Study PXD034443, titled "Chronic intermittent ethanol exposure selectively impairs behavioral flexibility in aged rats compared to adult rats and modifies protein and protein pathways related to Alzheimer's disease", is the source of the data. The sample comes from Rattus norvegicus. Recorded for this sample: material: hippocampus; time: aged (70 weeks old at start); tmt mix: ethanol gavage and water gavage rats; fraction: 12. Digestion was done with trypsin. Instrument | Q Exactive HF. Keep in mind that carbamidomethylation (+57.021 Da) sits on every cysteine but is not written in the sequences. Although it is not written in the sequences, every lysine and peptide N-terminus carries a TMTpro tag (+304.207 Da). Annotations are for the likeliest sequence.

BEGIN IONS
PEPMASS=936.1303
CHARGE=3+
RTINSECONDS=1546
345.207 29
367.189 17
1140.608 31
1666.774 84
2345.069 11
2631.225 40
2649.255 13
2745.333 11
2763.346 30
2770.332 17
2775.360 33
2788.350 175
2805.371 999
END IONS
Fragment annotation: no ion series assigned
ID: no confident match
Observed mass: 2805.369 Da